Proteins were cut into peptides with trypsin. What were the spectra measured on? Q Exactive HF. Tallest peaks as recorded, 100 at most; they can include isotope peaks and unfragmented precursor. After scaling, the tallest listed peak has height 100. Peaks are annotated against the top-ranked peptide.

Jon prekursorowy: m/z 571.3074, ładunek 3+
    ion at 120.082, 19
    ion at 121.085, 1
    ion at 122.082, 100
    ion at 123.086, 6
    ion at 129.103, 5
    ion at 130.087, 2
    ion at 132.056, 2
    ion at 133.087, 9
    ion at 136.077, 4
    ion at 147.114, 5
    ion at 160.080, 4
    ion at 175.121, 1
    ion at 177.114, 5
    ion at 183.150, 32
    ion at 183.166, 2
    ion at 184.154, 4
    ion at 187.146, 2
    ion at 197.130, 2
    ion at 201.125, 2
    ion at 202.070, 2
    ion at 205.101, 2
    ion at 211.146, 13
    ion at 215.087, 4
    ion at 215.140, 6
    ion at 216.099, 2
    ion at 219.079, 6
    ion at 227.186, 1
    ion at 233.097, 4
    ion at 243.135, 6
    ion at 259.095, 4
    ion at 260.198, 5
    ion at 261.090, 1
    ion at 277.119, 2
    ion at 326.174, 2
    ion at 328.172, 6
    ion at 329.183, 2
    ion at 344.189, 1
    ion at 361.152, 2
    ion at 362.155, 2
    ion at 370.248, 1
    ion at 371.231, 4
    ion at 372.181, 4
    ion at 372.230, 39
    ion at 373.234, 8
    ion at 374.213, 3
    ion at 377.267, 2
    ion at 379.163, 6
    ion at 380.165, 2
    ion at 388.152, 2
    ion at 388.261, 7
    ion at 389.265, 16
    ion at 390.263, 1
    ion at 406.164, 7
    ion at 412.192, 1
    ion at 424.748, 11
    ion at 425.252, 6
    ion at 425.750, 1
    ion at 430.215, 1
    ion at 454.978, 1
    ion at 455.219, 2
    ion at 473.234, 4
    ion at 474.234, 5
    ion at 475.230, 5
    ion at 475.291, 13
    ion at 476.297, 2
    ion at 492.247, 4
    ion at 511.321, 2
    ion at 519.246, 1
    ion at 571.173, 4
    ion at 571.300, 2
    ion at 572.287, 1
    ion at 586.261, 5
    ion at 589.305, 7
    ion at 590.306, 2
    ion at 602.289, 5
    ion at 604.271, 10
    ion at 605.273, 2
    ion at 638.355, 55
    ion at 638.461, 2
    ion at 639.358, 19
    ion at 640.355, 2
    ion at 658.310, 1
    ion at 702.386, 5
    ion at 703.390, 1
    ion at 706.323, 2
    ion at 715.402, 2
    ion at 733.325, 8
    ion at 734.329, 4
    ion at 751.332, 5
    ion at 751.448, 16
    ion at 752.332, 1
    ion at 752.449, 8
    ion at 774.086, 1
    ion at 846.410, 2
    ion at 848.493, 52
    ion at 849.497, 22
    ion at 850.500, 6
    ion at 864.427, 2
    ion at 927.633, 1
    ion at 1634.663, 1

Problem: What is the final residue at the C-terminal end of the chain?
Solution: The residue is lysine (K).

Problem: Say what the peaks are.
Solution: 120.08 imm. F; 121.09 imm. F M+1; 129.10 y1-H2O; 130.09 y1-NH3; 136.08 imm. Y; 147.11 y1; 183.15 internal-LP-CO; 184.15 internal-LP-CO M+1; 187.15 internal-TL-CO; 197.13 internal-TL-H2O; 205.10 a2; 211.15 internal-LP; 215.09 b2-H2O; 215.14 internal-TL; 216.10 internal-SQ; 233.10 b2; 243.14 internal-LE; 259.10 internal-EE; 260.20 y2; 277.12 internal-EF; 328.17 b3-H2O; 329.18 internal-SQI; 361.15 internal-YSQ-H2O; 370.25 y3-H2O; 371.23 y3-NH3; 372.18 internal-LEE; 374.21 internal-PIY; 379.16 internal-YSQ; 380.17 internal-YSQ M+1; 388.15 internal-EEF-H2O; 388.26 y3; 406.16 internal-EEF; 424.75 y7++; 425.25 y7++ M+1; 425.75 y7++ M+2; 475.23 b4; 475.29 y4; 476.30 y4 M+1; 492.25 internal-IYSQ; 519.25 internal-LEEF; 586.26 b5-H2O; 589.31 internal-PIYSQ; 590.31 internal-PIYSQ M+1; 604.27 b5; 605.27 b5 M+1; 638.36 y5; 639.36 y5 M+1; 702.39 internal-PIYSQI; 703.39 internal-PIYSQI M+1; 733.33 b6-H2O; 734.33 b6-H2O M+1; 751.33 b6; 751.45 y6; 752.33 b6 M+1; 752.45 y6 M+1; 846.41 b7-H2O; 848.49 y7; 849.50 y7 M+1; 850.50 y7 M+2; 864.43 b7

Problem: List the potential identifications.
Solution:
#1 MTLEEFLPIYSQIK [99%]

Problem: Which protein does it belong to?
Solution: Putative myosin alkali light chain protein (A0A4D5RFL1, Ixodes scapularis), residues 62 to 75 (not unique: other genes encoding it, 1).

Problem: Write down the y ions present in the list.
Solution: y1, y2, y3, y4, y5, y6 and y7.

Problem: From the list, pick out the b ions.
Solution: b2, b4, b5, b6 and b7.